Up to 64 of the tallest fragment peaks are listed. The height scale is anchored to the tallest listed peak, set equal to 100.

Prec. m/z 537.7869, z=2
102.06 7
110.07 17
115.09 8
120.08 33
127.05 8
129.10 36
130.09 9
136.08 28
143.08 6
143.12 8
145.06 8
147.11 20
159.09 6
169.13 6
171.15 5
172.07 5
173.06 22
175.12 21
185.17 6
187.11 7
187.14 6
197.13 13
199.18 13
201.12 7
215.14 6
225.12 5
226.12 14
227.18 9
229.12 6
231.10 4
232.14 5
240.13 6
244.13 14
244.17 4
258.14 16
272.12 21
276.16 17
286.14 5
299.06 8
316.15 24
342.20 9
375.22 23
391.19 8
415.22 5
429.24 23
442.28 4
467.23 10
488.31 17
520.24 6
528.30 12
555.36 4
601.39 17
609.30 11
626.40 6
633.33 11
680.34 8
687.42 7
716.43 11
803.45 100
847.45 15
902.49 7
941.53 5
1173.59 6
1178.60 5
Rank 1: DGVSDILVEK [very high, 99%]
Modified residues: none; Molecular formula: C46H79N11O18; Calculated monoisotopic mass: 1073.5605 Da; Share of listed intensity explained: 50%; Bonds covered: 8 of 9; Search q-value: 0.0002; Protein match: ABC transporter, putative (Tb10.61.0840, Q387W0); Location: 60-69; Taxon: Trypanosoma brucei; Stretches of unproven order: D1-G2
Fragment ions: y1 = 147.11, y2 = 276.16, y3 = 375.22, y4 = 488.31, y5 = 601.39, y6 = 716.43, y7 = 803.45, b2 = 173.06, b3 = 272.12, y1-H2O = 129.10, y1-NH3 = 130.09, y2-H2O = 258.14, y9-H2O = 941.53, a2 = 145.06, a3 = 244.13, int(SDI) = 316.15, int(DIL) = 342.20, int(VSDI) = 415.22, int(SDIL) = 429.24, imm E = 102.06

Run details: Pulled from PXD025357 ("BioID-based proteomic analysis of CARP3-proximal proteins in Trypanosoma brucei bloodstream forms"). In terms of species, the sample is from Trypanosoma brucei. The enzyme used for digestion was trypsin. Instrument used: Q Exactive. Multiply charged fragments may be listed at their singly charged m/z, since the data were charge-deconvoluted.